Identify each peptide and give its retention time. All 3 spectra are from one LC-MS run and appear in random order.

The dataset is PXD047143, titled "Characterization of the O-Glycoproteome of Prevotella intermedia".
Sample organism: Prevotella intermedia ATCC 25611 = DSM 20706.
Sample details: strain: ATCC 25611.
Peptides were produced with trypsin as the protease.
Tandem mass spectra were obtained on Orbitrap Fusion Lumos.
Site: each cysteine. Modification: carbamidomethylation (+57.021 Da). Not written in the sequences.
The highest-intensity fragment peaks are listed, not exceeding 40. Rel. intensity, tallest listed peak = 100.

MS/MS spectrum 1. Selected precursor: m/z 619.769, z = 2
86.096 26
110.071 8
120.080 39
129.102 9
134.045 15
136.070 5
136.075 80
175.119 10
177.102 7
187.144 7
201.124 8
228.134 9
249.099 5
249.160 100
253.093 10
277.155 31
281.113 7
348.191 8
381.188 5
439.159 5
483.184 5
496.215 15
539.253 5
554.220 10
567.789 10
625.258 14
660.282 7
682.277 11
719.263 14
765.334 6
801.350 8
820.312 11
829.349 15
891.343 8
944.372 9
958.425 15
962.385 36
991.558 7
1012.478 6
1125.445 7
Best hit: LYAATHDEGFD (99%)
Peak annotations:
86.096 26 imm L/I
110.071 8 imm H
120.080 39 imm F
129.102 9 none
134.045 15 y1
136.070 5 none
136.075 80 imm Y
175.119 10 none
177.102 7 none
187.144 7 none
201.124 8 none
228.134 9 none
249.099 5 none
249.160 100 a2
253.093 10 HD internal
277.155 31 b2
281.113 7 y2
348.191 8 b3
381.188 5 AATH internal
439.159 5 HDEG internal
483.184 5 THDE internal
496.215 15 none
539.253 5 none
554.220 10 y10-H2O^2+
567.789 10 none
625.258 14 none
660.282 7 none
682.277 11 none
719.263 14 y6
765.334 6 none
801.350 8 none
820.312 11 y7
829.349 15 none
891.343 8 y8
944.372 9 y9-H2O
958.425 15 b9
962.385 36 y9
991.558 7 none
1012.478 6 none
1125.445 7 y10
RT (min): 31.4

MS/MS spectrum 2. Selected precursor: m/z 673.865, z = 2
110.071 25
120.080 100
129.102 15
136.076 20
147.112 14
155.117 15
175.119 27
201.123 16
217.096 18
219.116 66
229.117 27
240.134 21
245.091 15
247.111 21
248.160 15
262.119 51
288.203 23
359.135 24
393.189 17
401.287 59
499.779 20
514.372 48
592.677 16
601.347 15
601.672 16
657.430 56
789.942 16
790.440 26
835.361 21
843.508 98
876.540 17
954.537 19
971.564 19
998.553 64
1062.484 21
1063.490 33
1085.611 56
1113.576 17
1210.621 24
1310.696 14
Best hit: FNNQWE(me)IIIR (90%)
Peak annotations:
110.071 25 none
120.080 100 imm F
129.102 15 none
136.076 20 none
147.112 14 none
155.117 15 none
175.119 27 y1
201.123 16 none
217.096 18 none
219.116 66 none
229.117 27 none
240.134 21 none
245.091 15 b2-NH3
247.111 21 none
248.160 15 none
262.119 51 b2
288.203 23 y2
359.135 24 b3-NH3
393.189 17 none
401.287 59 y3
499.779 20 none
514.372 48 y4
592.677 16 none
601.347 15 none
601.672 16 none
657.430 56 y5
789.942 16 none
790.440 26 none
835.361 21 none
843.508 98 y6
876.540 17 none
954.537 19 y7-NH3
971.564 19 y7
998.553 64 none
1062.484 21 none
1063.490 33 none
1085.611 56 y8
1113.576 17 none
1210.621 24 none
1310.696 14 none
RT (min): 47.5

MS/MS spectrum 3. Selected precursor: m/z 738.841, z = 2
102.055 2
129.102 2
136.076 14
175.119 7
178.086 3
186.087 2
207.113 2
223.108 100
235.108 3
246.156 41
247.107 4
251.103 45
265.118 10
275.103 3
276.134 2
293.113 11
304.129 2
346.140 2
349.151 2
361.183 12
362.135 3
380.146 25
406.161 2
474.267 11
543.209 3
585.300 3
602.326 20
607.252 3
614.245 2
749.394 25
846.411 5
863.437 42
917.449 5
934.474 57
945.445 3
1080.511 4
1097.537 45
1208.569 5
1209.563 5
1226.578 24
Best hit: SYEYANFQLDAR (99%)
Peak annotations:
102.055 2 imm E
129.102 2 none
136.076 14 imm Y
175.119 7 y1
178.086 3 none
186.087 2 AN internal
207.113 2 YA-CO internal
223.108 100 a2
235.108 3 YA internal
246.156 41 y2
247.107 4 none
251.103 45 b2
265.118 10 YE-CO internal
275.103 3 YE-H2O internal
276.134 2 FQ internal
293.113 11 YE internal
304.129 2 none
346.140 2 none
349.151 2 YAN internal
361.183 12 y3
362.135 3 b3-H2O
380.146 25 b3
406.161 2 none
474.267 11 y4
543.209 3 b4
585.300 3 y5-NH3
602.326 20 y5
607.252 3 none
614.245 2 b5
749.394 25 y6
846.411 5 y7-NH3
863.437 42 y7
917.449 5 y8-NH3
934.474 57 y8
945.445 3 none
1080.511 4 y9-NH3
1097.537 45 y9
1208.569 5 y10-H2O
1209.563 5 y10-NH3
1226.578 24 y10
RT (min): 39.7